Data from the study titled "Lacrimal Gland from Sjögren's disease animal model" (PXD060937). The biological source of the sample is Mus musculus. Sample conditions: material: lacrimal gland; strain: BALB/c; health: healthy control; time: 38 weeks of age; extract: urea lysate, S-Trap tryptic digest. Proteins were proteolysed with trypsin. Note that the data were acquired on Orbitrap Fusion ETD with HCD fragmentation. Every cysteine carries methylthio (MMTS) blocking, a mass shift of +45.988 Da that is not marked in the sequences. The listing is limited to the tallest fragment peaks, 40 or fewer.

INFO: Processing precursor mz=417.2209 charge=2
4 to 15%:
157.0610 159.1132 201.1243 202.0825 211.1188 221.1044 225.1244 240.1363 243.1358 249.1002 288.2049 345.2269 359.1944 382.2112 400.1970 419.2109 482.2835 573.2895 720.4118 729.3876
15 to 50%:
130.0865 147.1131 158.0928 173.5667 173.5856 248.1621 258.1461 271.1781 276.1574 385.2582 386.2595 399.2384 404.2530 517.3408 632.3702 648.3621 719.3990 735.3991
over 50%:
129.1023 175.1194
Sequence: NSDIKEK, probability 99%
Modified residues: none; Precursor mass error: -2.2 ppm; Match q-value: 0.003
Matched peaks: {"y1 +K": 147.1131, "y2 +E": 276.1574, "y3 +K": 404.2530, "y4 +I": 517.3408, "y5 +D": 632.3702, "y6 +S": 719.3990, "b2 +NS": 202.0825, "y1-H2O": 129.1023, "y1-NH3": 130.0865, "y2-H2O": 258.1461}